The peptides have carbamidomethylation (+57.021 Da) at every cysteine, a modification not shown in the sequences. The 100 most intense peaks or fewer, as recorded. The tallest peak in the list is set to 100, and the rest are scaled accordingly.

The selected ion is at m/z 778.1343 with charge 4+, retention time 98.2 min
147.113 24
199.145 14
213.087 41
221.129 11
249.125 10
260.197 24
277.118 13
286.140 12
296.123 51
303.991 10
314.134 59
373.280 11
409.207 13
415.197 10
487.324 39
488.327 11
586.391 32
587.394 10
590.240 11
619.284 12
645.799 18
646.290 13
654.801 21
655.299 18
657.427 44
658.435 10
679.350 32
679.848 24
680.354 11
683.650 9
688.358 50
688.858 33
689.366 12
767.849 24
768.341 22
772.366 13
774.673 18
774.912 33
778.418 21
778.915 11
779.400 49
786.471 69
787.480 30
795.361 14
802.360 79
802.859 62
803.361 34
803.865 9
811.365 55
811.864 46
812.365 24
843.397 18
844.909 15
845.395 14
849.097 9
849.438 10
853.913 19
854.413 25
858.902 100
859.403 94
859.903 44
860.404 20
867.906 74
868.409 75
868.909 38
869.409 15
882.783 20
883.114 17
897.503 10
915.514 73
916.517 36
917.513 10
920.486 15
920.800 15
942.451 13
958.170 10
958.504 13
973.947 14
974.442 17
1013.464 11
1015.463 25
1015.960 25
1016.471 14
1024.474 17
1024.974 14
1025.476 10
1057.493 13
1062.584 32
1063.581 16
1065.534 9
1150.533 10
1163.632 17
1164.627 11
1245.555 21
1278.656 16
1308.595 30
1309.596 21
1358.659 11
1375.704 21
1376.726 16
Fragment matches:
147.113: y1
260.197: y2
373.280: y3
487.324: y4
586.391: y5
657.427: y6
786.471: y7
915.514: y8
1062.584: y9
1163.632: y10
1278.656: y11
1375.704: y12
688.358: y12(2+)
795.361: b7
1013.464: b9
1150.533: b10
619.284: b11(2+)
1308.595: b12
654.801: b12(2+)
767.849: b14(2+)
811.365: b15(2+)
867.906: b16(2+)
973.947: b18(2+)
1024.474: b19(2+)
897.503: y8-H2O
679.350: y12-H2O(2+)
645.799: b12-H2O(2+)
646.290: b12-NH3(2+)
802.360: b15-H2O(2+)
858.902: b16-H2O(2+)
1015.463: b19-H2O(2+)
213.087: int(PD)
221.129: int(TF-CO)
249.125: int(TF)
277.118: int(FE)
296.123: int(PES-H2O)
314.134: int(PES)
488.327: y4 isotope
587.394: y5 isotope
655.299: b12(2+) isotope
658.435: y6 isotope
679.848: y12-H2O(2+) isotope
680.354: y12-H2O(2+) 2nd isotope
688.858: y12(2+) isotope
689.366: y12(2+) 2nd isotope
787.480: y7 isotope
802.859: b15-H2O(2+) isotope
803.361: b15-H2O(2+) 2nd isotope
803.865: b15-H2O(2+) 3rd isotope
811.864: b15(2+) isotope
812.365: b15(2+) 2nd isotope
859.403: b16-H2O(2+) isotope
859.903: b16-H2O(2+) 2nd isotope
860.404: b16-H2O(2+) 3rd isotope
868.409: b16(2+) isotope
868.909: b16(2+) 2nd isotope
869.409: b16(2+) 3rd isotope
916.517: y8 isotope
917.513: y8 2nd isotope
974.442: b18(2+) isotope
1015.960: b19-H2O(2+) isotope
1024.974: b19(2+) isotope
1025.476: b19(2+) 2nd isotope
1063.581: y9 isotope
1164.627: y10 isotope
1309.596: b12 isotope
Peptide call: IESHQEAFAHSAPESLPDTFEEAVNILK
Chance of being right: 99%
Mass error: +1.3 ppm
Intensity explained: 79%
Cleavages seen: 19 of 27
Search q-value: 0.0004
From protein: Malic enzyme (ME2, A0A3Q1MWG7)

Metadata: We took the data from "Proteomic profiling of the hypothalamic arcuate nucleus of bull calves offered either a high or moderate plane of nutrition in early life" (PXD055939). The sample was sourced from Bos taurus. The sample: material: hypothalamic arcuate nucleus. Cleaved with trypsin. How were the spectra acquired? On Q Exactive HF, using HCD.